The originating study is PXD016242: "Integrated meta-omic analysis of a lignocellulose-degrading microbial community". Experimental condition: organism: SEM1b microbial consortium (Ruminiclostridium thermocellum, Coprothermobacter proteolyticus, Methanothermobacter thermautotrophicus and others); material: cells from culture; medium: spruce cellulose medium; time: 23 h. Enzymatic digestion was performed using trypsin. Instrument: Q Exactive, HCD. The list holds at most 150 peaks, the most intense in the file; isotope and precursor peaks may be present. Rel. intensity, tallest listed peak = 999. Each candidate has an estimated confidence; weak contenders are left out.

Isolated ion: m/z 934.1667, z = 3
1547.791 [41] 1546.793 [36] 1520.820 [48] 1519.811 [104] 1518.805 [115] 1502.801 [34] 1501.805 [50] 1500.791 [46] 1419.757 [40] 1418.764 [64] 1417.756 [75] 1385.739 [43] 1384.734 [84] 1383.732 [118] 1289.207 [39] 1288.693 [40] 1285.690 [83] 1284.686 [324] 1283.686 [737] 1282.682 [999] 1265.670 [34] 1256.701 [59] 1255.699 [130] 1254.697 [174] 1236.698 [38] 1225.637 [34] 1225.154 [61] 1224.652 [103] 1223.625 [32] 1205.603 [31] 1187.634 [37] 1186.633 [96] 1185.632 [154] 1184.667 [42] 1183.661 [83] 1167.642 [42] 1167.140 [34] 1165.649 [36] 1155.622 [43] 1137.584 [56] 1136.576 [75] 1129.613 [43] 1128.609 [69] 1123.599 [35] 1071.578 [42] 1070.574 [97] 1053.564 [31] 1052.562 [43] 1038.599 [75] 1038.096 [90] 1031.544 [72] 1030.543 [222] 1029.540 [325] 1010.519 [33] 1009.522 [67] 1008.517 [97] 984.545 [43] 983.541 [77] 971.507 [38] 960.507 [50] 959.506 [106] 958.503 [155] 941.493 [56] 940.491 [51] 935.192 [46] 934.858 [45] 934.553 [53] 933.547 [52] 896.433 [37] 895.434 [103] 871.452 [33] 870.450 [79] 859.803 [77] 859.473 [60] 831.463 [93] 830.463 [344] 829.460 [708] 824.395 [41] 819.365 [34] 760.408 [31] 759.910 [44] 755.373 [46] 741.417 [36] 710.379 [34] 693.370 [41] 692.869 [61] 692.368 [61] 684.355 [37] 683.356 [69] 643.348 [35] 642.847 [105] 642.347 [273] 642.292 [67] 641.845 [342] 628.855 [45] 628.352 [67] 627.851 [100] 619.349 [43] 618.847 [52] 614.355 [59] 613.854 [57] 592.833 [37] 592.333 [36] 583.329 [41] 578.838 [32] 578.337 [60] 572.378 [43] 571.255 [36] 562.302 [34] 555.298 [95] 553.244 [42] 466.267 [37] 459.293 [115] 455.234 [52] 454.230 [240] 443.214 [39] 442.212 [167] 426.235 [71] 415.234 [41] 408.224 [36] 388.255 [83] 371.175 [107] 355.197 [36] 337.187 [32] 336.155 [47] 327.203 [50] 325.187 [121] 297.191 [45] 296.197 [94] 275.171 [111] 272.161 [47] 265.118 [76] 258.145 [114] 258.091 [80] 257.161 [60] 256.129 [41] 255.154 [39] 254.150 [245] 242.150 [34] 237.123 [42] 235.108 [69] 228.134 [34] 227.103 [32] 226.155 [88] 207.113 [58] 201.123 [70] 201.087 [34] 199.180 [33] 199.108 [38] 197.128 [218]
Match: VPVSTKEELSLAYTPGVAEPC[+57.0215]LAIQK
Conf.: firm, 99%
Alternatives: none in contention
Mods: carbamidomethylation on C21
Chemical formula: C125H206N30O40S
Precursor mass error: +1.9 ppm
Share of listed intensity explained: 81%
Bonds covered: 19 of 25
Species: Acetivibrio thermocellus
Neutral mass: 2799.478 Da
Peak labels:
- y12, 1282.682
- y12 isotope, 1283.686
- y7, 829.460
- y7 isotope, 830.463
- y12++, 641.845
- y9, 1029.540
- y12 2nd isotope, 1284.686
- int PVSTKE, 642.347
- int PGV, 254.150
- int PGVAE, 454.230
- y9 isotope, 1030.543
- b2, 197.128
- b12, 1254.697
- int PC[+57.0215]LA, 442.212
- y8, 958.503
- y11, 1185.632
- b12 isotope, 1255.699
- int PGVA, 325.187
- y13, 1383.732
- b14, 1518.805
- y4, 459.293
- y2-NH3, 258.145
- y2, 275.171
- int PC[+57.0215]L, 371.175
- y8 isotope, 959.506
- b14 isotope, 1519.811
- b12++, 627.851
- b10, 1070.574
- y11 isotope, 1186.633
- int PC[+57.0215]LAI, 555.298
- b3, 296.197
- y7 2nd isotope, 831.463
- y13 isotope, 1384.734
- y3, 388.255
- b11, 1183.661
- y12 3rd isotope, 1285.690
- int PC[+57.0215], 258.091
- b8, 870.450
- b9, 983.541
- int YT, 265.118
- b13, 1417.756
- y9 2nd isotope, 1031.544
- int LS, 201.123
- int PC[+57.0215]LAIQ, 683.356
- y10, 1128.609
- int AY, 235.108
- b12++ isotope, 628.352
- b13 isotope, 1418.764
- y13++ isotope, 692.869
- y13++, 692.368
- y2-H2O, 257.161
- b12 2nd isotope, 1256.701
- int AY-CO, 207.113
- y8-H2O isotope, 941.493
- b12-H2O++, 618.847
- int PGVAE isotope, 455.234
- y8-H2O, 940.491
- b14-H2O isotope, 1501.805
- y8 2nd isotope, 960.507
- b14 2nd isotope, 1520.820
- int AYT, 336.155
- int SLA, 272.161
- b14-H2O, 1500.791
- b12++ 2nd isotope, 628.855
- b14++, 759.910
- b10-H2O, 1052.562
- b9 isotope, 984.545
- y13 2nd isotope, 1385.739
- y10 isotope, 1129.613
- b12-H2O++ isotope, 619.349
- y5, 572.378
- b11 isotope, 1184.667
- int YT-CO, 237.123
- b10 isotope, 1071.578
- y13++ 2nd isotope, 693.370
- y14 isotope, 1547.791
- y7++, 415.234
- int TPG, 256.129
- b11-H2O++, 583.329
- b13 2nd isotope, 1419.757
- int PGV isotope, 255.154
- int PC[+57.0215]LA isotope, 443.214
- int TP, 199.108
- int PC[+57.0215]LAIQ isotope, 684.355
- b5-H2O, 466.267
- b11++ isotope, 592.833
- y11 2nd isotope, 1187.634
- b7, 741.417
- b11++, 592.333
- int TPGV, 355.197
- y14, 1546.793
- b11-H2O, 1165.649
- int PVSTKE isotope, 643.348
- int IQ, 242.150
- int AE, 201.087
- int GVA, 228.134
- b14-H2O 2nd isotope, 1502.801
- b8 isotope, 871.452
- int EP, 227.103
- b14++ isotope, 760.408
- b10-H2O isotope, 1053.564